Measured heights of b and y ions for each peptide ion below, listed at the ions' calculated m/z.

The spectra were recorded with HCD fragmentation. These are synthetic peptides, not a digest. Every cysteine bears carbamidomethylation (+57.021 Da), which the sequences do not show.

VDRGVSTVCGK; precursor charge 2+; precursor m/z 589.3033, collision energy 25
482.256  100 = y(9)^2+
364.165  62 = y(3)
814.442  49 = b(8)
204.134  39 = y(2)
974.472  30 = b(9)
1031.494  18 = b(10)
147.113  12 = y(1)
651.313  12 = y(6)
527.294  10 = b(5)
371.204  9 = b(3)
715.373  9 = b(7)
807.403  9 = y(8)
463.233  7 = y(4)
564.281  6 = y(5)
614.326  5 = b(6)
487.740  4 = b(9)^2+
539.769  4 = y(10)^2+
407.725  2 = b(8)^2+
516.251  2 = b(10)^2+
215.103  1 = b(2)

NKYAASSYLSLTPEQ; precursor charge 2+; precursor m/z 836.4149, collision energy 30
373.172  100 = y(3)
147.076  22 = y(1)
474.219  16 = y(4)
1299.658  12 = b(12)
276.119  7 = y(2)
998.494  6 = b(9)
1198.610  5 = b(11)
243.145  4 = b(2)
477.246  4 = b(4)
548.283  4 = b(5)
885.410  4 = b(8)
1085.526  4 = b(10)
406.208  3 = b(3)
635.315  3 = b(6)
722.347  3 = b(7)
674.336  1 = y(6)

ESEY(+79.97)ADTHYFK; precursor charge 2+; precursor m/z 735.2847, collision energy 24
627.247  100 = y(9)^2+
670.763  93 = y(10)^2+
881.415  80 = y(7)
810.378  61 = y(6)
695.351  54 = y(5)
294.181  50 = y(2)
457.245  50 = y(3)
1124.445  50 = y(8)
147.113  44 = y(1)
562.726  39 = y(8)^2+
594.303  29 = y(4)
1323.457  19 = b(10)
1253.487  17 = y(9)
589.154  16 = b(4)
1176.388  16 = b(9)
1013.325  12 = b(8)
217.082  11 = b(2)
775.218  11 = b(6)
346.124  10 = b(3)
660.191  9 = b(5)
876.266  5 = b(7)
588.698  4 = b(9)^2+
662.232  4 = b(10)^2+

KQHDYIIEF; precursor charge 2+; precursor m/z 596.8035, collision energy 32
785.394  100 = b(6)
166.086  62 = y(1)
898.478  43 = b(7)
672.310  42 = b(5)
393.201  41 = b(6)^2+
449.743  23 = b(7)^2+
509.247  19 = b(4)
336.659  17 = b(5)^2+
1027.521  14 = b(8)
295.129  13 = y(2)
514.264  12 = b(8)^2+
394.220  7 = b(3)
257.161  5 = b(2)
408.213  5 = y(3)

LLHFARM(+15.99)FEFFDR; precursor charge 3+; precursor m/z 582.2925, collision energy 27
691.322  100 = y(10)^2+
759.851  93 = y(11)^2+
728.366  45 = b(11)^2+
364.234  36 = b(3)
617.787  30 = y(9)^2+
175.119  20 = y(1)
584.283  16 = y(4)
227.175  11 = b(2)
581.297  7 = b(9)^2+
816.393  7 = y(12)^2+
437.214  5 = y(3)
511.303  5 = b(4)
713.325  5 = y(5)
785.879  5 = b(12)^2+
654.832  2 = b(10)^2+
860.394  2 = y(6)

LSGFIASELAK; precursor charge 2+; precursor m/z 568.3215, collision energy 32
618.346  100 = y(6)
935.520  77 = y(9)
731.430  71 = y(7)
1022.552  62 = y(10)
201.123  49 = b(2)
547.309  32 = y(5)
405.213  20 = b(4)
331.234  16 = y(3)
258.145  15 = b(3)
878.498  15 = y(8)
147.113  14 = y(1)
218.150  14 = y(2)
460.277  8 = y(4)
366.219  3 = y(7)^2+
805.409  3 = b(8)
439.753  2 = y(8)^2+
518.297  2 = b(5)
918.493  1 = b(9)

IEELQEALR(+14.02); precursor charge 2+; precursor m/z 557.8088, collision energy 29
872.484  100 = y(7)
243.134  58 = b(2)
630.357  54 = y(5)
743.441  43 = y(6)
372.177  34 = b(3)
502.298  34 = y(4)
1001.526  32 = y(8)
373.256  16 = y(3)
613.319  13 = b(5)
189.135  7 = y(1)
302.219  7 = y(2)
485.261  5 = b(4)
315.682  3 = y(5)^2+
372.224  2 = y(6)^2+
501.267  2 = y(8)^2+
436.745  1 = y(7)^2+

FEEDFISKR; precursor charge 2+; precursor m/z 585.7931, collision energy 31
894.468  100 = y(7)
277.118  48 = b(2)
765.425  42 = y(6)
650.398  36 = y(5)
390.246  27 = y(3)
1023.511  25 = y(8)
503.330  23 = y(4)
175.119  16 = y(1)
512.259  16 = y(8)^2+
447.738  14 = y(7)^2+
521.188  9 = b(4)
406.161  5 = b(3)
303.214  4 = y(2)
325.703  4 = y(5)^2+
383.216  3 = y(6)^2+
668.256  3 = b(5)

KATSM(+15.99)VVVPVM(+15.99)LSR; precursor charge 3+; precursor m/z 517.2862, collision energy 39
634.323  100 = b(6)
718.392  85 = y(6)
535.254  62 = b(5)
733.391  40 = b(7)
359.699  36 = y(6)^2+
522.270  32 = y(4)
175.119  26 = y(1)
621.339  23 = y(5)
375.235  19 = y(3)
268.131  15 = b(5)^2+
817.460  13 = y(7)
262.151  11 = y(2)
832.460  11 = b(8)
388.219  9 = b(4)
317.665  6 = b(6)^2+
367.199  6 = b(7)^2+
301.187  4 = b(3)
200.139  2 = b(2)
311.173  2 = y(5)^2+
409.234  2 = y(7)^2+
688.370  2 = b(13)^2+
916.528  2 = y(8)

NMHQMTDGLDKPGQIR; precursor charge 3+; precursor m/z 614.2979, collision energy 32
570.336  100 = y(5)
600.323  100 = y(11)^2+
175.119  18 = y(1)
798.402  14 = y(14)^2+
492.285  13 = y(9)^2+
698.431  13 = y(6)
665.843  12 = y(12)^2+
813.458  12 = y(7)
926.542  12 = y(8)
729.872  11 = y(13)^2+
285.672  10 = y(5)^2+
349.719  9 = y(6)^2+
383.150  9 = b(3)
473.283  8 = y(4)
511.208  8 = b(4)
915.345  7 = b(8)
1143.456  5 = b(10)
642.249  4 = b(5)
858.323  4 = b(7)
246.091  3 = b(2)
429.665  3 = b(7)^2+
458.176  3 = b(8)^2+
983.563  3 = y(9)
1028.429  3 = b(9)
288.203  2 = y(2)
407.233  2 = y(7)^2+
549.799  2 = y(10)^2+
743.296  2 = b(6)
1098.590  2 = y(10)
1199.638  2 = y(11)
1330.678  2 = y(12)

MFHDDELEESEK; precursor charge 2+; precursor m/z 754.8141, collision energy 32
615.760  100 = y(10)^2+
1093.453  36 = y(9)
416.175  20 = b(3)
363.187  19 = y(3)
147.113  18 = y(1)
978.426  15 = y(8)
689.294  13 = y(11)^2+
1230.512  13 = y(10)
492.230  11 = y(4)
775.272  9 = b(6)
621.273  8 = y(5)
276.155  7 = y(2)
734.357  7 = y(6)
863.399  7 = y(7)
888.356  7 = b(7)
1017.398  7 = b(8)
531.202  6 = b(4)
646.229  5 = b(5)
1146.441  4 = b(9)
279.116  3 = b(2)
1377.580  3 = y(11)
1233.473  2 = b(10)

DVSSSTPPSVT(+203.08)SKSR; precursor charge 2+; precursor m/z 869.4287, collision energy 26
1161.611  100 = y(9)
581.309  56 = y(9)^2+
762.381  21 = y(13)^2+
577.246  11 = b(6)
1262.659  11 = y(10)
631.833  9 = y(10)^2+
811.915  8 = y(14)^2+
718.865  7 = y(12)^2+
1064.558  7 = y(8)
215.103  6 = b(2)
389.167  5 = b(4)
302.135  4 = b(3)
675.349  4 = y(11)^2+
1349.691  4 = y(11)
781.405  3 = y(5)
1523.755  3 = y(13)
477.278  2 = y(4)
880.473  2 = y(6)
262.151  1 = y(2)

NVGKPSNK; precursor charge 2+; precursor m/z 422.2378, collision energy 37
445.241  100 = y(4)
630.357  41 = y(6)
261.156  15 = y(2)
348.188  13 = y(3)
214.119  9 = b(2)
147.113  6 = y(1)
271.140  4 = b(3)
365.216  4 = y(7)^2+
573.336  4 = y(5)
315.682  3 = y(6)^2+
729.425  3 = y(7)
349.185  1 = b(7)^2+
583.320  1 = b(6)